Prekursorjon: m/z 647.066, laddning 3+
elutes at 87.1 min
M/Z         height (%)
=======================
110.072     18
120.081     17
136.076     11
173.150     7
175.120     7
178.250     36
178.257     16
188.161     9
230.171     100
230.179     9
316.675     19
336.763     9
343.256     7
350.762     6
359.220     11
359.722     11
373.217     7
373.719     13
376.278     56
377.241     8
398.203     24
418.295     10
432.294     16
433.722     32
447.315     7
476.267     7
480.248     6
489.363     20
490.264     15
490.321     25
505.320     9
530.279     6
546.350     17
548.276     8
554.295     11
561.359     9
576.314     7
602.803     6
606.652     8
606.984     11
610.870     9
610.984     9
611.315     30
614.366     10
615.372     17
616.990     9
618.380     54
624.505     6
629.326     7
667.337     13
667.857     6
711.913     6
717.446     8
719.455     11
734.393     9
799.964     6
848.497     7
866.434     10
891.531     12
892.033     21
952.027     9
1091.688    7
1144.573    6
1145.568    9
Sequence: (+229.16)-K(+229.16)LYLDETELK(+229.16), 98%
Modified residues: a TMT 6/10/11-plex tag on the N-terminus, a TMT 6/10/11-plex tag on K1 and a TMT 6/10/11-plex tag on K10; Molecular formula: C81[13C]12H154N15[15N]3O25; Explained intensity: 28%; Bonds covered: 6 of 9; Protein: Flagellar hook-associated protein 2 (Dhaf_4166, B8FTT2); Residues: 388-397; Peptide ends: one end was not made by the enzyme
Marked peaks:
  136.08 Imm-Y
  230.17 cleaved tag
  350.76 b2++
  376.28 y1
  432.29 b3++
  489.36 y2
  546.35 b5++
  610.87 b6++
  719.46 y4
  848.50 y5
  1091.69 b5

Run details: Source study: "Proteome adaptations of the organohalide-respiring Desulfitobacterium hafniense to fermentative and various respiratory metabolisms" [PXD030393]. Derived from Desulfitobacterium hafniense DCB-2. Sample details: strain: DCB-2; material: cells; extract: OFF-Gel peptide fraction; fraction: 03. Proteolytic enzyme: trypsin. Recorded with HCD fragmentation (instrument: Orbitrap Fusion Lumos).